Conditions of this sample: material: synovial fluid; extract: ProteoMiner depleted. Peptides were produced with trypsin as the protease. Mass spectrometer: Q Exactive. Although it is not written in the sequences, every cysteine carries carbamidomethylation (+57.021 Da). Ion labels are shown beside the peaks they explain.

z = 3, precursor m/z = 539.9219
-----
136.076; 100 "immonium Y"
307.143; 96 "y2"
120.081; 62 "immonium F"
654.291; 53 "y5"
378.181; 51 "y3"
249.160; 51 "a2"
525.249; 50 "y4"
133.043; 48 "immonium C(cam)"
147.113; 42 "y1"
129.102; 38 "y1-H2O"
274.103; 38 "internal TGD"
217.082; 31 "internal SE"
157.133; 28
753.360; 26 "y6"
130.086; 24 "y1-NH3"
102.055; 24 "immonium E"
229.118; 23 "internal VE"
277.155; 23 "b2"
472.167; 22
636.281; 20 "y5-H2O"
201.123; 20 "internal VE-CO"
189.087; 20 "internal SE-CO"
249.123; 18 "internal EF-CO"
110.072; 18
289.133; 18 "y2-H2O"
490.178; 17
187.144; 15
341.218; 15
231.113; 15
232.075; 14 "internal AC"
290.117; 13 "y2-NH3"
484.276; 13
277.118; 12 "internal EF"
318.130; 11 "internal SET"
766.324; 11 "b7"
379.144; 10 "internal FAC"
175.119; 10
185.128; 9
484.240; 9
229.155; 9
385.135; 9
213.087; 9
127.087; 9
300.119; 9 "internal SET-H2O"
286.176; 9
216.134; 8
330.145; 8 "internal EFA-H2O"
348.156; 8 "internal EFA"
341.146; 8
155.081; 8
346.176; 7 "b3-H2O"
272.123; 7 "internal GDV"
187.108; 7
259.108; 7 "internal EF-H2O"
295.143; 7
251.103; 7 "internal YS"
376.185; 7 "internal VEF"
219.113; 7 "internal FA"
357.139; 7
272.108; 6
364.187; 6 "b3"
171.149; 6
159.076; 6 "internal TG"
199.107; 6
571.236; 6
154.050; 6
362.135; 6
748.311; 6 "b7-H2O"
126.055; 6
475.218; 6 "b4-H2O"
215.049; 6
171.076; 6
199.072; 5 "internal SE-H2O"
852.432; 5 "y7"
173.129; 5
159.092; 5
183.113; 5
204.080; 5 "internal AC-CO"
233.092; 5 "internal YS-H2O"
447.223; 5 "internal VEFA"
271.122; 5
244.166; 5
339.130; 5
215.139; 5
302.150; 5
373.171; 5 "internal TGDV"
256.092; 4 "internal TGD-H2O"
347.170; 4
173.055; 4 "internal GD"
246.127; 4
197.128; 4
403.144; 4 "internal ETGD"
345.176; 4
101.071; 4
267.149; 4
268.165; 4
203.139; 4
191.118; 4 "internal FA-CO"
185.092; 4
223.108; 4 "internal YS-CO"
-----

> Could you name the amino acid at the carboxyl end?
Lysine, written K.

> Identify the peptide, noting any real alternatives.
LYSETGDVVEFACK, probability 99%

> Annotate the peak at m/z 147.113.
The identity of the m/z 147.113 peak is y1: the last residue (K), charge 1+.

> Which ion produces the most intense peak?
The peak at m/z 136.076 belongs to immonium Y, i.e. the immonium ion of tyrosine.

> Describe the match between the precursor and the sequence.
The m/z calculates to 539.9204, so the error is +2.9 ppm.